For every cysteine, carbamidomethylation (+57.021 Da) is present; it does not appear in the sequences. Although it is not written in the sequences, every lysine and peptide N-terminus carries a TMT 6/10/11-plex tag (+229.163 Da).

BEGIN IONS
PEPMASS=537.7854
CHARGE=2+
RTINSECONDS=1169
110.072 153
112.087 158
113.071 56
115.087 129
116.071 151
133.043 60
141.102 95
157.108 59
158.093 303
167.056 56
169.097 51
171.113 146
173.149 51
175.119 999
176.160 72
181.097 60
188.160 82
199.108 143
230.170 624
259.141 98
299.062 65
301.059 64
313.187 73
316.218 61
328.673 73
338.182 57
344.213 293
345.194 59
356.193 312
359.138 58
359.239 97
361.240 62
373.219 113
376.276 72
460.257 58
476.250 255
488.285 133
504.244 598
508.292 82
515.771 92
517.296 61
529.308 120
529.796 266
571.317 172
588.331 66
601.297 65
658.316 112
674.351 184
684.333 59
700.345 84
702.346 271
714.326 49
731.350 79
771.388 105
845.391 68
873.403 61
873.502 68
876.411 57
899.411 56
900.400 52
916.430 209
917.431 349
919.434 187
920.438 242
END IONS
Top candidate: NCPTPTR, confident, 99%
Cleavages seen: 5 of 6
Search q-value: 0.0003
Measured neutral mass: 1073.556 Da
Residues the ladder does not order: P5-T6
Peak labels: 175.119 (y1); 373.219 (y3); 571.317 (y5); 731.350 (y6); 344.213 (b1); 504.244 (b2); 601.297 (b3); 702.346 (b4); 157.108 (y1-H2O); 158.093 (y1-NH3); 259.141 (y2-NH3); 356.193 (y3-NH3); 714.326 (y6-NH3); 684.333 (b4-H2O); 316.218 (a1); 476.250 (a2); 674.351 (a4); 171.113 (int. PT-CO); 181.097 (int. PT-H2O); 199.108 (int. PT); 359.138 (int. CPT); 112.087 (immonium R-NH3); 133.043 (immonium C(cam)); 230.170 (tag ion)

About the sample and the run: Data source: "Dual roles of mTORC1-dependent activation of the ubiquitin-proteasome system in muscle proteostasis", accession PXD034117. The specimen is from Mus musculus. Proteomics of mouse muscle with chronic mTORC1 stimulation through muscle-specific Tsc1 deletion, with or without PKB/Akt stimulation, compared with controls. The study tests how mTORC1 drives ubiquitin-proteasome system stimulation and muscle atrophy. The sample: material: skeletal muscle. Digestion enzyme: trypsin. Instrument used: Q Exactive HF.